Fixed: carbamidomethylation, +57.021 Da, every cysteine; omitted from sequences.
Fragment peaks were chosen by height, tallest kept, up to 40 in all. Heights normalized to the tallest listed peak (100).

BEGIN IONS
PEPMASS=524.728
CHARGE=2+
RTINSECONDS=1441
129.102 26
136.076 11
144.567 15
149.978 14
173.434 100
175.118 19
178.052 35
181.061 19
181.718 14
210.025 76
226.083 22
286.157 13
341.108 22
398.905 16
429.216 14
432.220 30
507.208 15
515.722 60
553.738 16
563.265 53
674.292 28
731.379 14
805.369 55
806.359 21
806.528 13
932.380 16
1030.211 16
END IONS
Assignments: y1 (175.12), b2-H2O (226.08), b3-NH3 (341.11), y3 (432.22), precursor-H2O^2 (515.72), y4 (563.27), y5-NH3 (674.29), y6 (805.37)
Best match: QDNQMQER (prob. 0.98)
PTMs: none
Formula: C39H65N15O17S
Calculated mass: 1047.4404 Da
Explained intensity: 38%
Cleavages seen: 4 of 7
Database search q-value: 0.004
Source protein: Testis-expressed protein 54 (Tex54, G3UW99)
Organism: Mus musculus
Precursor neutral mass: 1047.441 Da
Residues the ladder does not order: Q1-D2, N3-Q4, Q6-E7

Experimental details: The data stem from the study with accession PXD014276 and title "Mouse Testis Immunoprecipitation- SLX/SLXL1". The sample is from Mus musculus. Sample details: material: testis lysate; treatment: SLX/SLXL1 antibody immunoprecipitation. Proteolytic enzyme: trypsin. Dissociation method: HCD.